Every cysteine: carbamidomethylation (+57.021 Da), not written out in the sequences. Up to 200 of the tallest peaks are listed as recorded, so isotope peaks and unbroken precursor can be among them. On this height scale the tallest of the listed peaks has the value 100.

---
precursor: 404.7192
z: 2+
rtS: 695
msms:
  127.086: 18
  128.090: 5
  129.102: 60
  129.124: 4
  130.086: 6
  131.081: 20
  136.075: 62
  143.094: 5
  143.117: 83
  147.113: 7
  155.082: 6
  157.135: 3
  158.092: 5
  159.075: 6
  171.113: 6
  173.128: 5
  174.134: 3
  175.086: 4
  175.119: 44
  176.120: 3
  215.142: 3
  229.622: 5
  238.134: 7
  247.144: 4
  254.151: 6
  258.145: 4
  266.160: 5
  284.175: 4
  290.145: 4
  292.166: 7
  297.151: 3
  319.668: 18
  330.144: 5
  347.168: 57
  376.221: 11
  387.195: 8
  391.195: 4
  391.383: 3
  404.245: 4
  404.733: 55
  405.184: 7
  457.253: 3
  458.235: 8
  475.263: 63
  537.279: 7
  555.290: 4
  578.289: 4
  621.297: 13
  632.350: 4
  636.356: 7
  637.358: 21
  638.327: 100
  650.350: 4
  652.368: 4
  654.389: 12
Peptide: GIYKGDR
Est. probability: 95%
Chemical formula: C35H57N11O11; Error: -0.1 ppm; Explained intensity: 59%; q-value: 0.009; Protein: Transmembrane emp24 domain-containing protein 2 (Tmed2, Q9R0Q3); Position in protein: 68-74; Organism: Mus musculus
Fragment ions:
- Y immonium, 136.08
- a2, 143.12
- y1-NH3, 158.09
- b2, 171.11
- y1, 175.12
- y1+i, 176.12
- y4-NH3²⁺, 229.62
- y4²⁺, 238.13
- y2, 290.15
- int. YK, 292.17
- y5²⁺, 319.67
- y3-NH3, 330.14
- y3, 347.17
- y4-H2O, 457.25
- y4-NH3, 458.24
- y4, 475.26
- y5-NH3, 621.30
- y5, 638.33

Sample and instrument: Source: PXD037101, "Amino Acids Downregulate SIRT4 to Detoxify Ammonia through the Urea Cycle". The material is from Mus musculus. The study asks how amino acids regulate ammonia removal and shows that SIRT4 removes lysine carbamylation from ornithine transcarbamylase (OTC K307) to inactivate it. These two runs are carbamyl-lysine-enriched peptide analyses of mouse liver, used to screen for carbamylated proteins. Proteins were subjected to digestion with trypsin. Fragmentation: HCD; instrument: Orbitrap Fusion Lumos.